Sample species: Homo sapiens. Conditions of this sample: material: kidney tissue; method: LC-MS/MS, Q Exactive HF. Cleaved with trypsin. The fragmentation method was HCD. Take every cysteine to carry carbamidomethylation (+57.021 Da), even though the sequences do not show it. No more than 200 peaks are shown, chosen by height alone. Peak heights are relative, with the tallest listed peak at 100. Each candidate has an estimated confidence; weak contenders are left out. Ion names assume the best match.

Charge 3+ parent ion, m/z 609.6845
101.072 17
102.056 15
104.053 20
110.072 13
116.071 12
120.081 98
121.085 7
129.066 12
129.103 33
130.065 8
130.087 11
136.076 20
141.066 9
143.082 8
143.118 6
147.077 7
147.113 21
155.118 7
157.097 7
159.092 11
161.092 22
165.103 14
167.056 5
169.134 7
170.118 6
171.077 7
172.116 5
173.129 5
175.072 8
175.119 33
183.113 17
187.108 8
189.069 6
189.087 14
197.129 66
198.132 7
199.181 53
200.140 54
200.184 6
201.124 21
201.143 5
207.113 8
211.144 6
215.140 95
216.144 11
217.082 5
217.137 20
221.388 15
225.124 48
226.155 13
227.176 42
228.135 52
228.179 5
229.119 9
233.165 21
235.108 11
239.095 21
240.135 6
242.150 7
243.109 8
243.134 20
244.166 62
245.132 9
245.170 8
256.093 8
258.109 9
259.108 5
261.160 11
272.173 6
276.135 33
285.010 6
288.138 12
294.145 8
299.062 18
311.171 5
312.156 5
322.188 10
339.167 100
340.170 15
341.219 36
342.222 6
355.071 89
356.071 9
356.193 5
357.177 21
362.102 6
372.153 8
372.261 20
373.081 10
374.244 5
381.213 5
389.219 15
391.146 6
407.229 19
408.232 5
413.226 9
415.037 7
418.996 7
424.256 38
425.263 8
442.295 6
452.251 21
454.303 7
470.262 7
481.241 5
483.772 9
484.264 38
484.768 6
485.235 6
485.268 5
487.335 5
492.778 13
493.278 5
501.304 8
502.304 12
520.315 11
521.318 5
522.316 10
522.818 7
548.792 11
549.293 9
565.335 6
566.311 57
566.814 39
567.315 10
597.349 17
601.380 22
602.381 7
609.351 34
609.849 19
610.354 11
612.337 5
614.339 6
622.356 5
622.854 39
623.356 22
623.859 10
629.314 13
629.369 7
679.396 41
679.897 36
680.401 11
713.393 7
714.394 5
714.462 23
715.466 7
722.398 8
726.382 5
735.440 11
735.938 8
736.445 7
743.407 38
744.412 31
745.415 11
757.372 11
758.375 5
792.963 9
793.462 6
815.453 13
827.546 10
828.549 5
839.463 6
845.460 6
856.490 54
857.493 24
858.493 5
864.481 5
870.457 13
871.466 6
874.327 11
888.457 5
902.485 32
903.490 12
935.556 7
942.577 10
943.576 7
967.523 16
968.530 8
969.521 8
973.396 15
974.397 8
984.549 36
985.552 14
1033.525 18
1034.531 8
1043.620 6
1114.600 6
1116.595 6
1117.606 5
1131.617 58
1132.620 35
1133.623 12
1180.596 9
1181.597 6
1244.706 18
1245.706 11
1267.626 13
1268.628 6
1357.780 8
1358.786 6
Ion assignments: y1 +K (147.113), y2 +P (244.166), y3 +K (372.261), y4 +E (501.304), y5 +Q (629.369), y6 +N (743.407), y7 +L (856.490), y8 +Q (984.549), y8^2+ (492.778), y9 +F (1131.617), y9^2+ (566.311), y10 +I (1244.706), y10^2+ (622.854), y11 +L (1357.780), y11^2+ (679.396), y13^2+ +NI (792.963), b2 +EL (243.134), b3 +N (357.177), b4 +I (470.262), y1-H2O (129.103), y1-NH3 (130.087), y2-H2O (226.155), y4-H2O^2+ (242.150), y5-NH3 (612.337), y6-NH3 (726.382), y7-NH3 (839.463), y8-NH3 (967.523), y8-H2O^2+ (483.772), y8-NH3^2+ (484.264), y9-NH3 (1114.600), y10-NH3^2+ (614.339), b2-H2O (225.124), b3-H2O (339.167), b4-H2O (452.251), b5-H2O (565.335), a1 (102.056), a2 (215.140), internal IL-CO (199.181), internal LN-CO (200.140), internal IL (227.176), internal LN (228.135), internal IF-CO (233.165), internal NQ (243.109), internal QE (258.109), internal IF (261.160), internal FQ (276.135), internal LNI (341.219), internal QLN (356.193), internal NQE (372.153), internal LIF (374.244), internal IFQ (389.219), internal LNIL (454.303), internal LNQE (485.235), internal LIFQ (502.304), imm. Q (101.072), imm. F (120.081), imm. F isotope (121.085), internal IL-CO isotope (200.184), internal LN-CO isotope (201.143), a2 isotope (216.144), internal IL isotope (228.179), y2 isotope (245.170), b3-H2O isotope (340.170), internal LNI isotope (342.222), y8-NH3^2+ isotope (484.768), y8-NH3^2+ 2nd isotope (485.268), y8^2+ isotope (493.278), y9^2+ isotope (566.814), y9^2+ 2nd isotope (567.315), y10^2+ isotope (623.356), y10^2+ 2nd isotope (623.859), y11^2+ isotope (679.897), y11^2+ 2nd isotope (680.401), y13^2+ isotope (793.462), y7 isotope (857.493), y7 2nd isotope (858.493), y8-NH3 isotope (968.530), y8 isotope (985.552), y9 isotope (1132.620), y9 2nd isotope (1133.623), y10 isotope (1245.706), y11 isotope (1358.786)
Proposed peptide: ELNILIFQLNQEKPK (0.99)
Mods: none
Elemental formula: C84H139N21O24
Intensity explained: 57%
Cleavages seen: 13 of 14
Protein's organism: Homo sapiens
Precursor neutral mass: 1826.032 Da
Order not shown by the fragments: E1-L2
Another precursor seems to contribute: TSGTDVSFMSAFLATHR [z=3] - y1 (175.119), b2 (189.087), y3 (413.226), y5 (597.349), y6 (744.412), y7 (815.453), y8 (902.485), y9 (1033.525), y10 (1180.596), y11 (1267.626)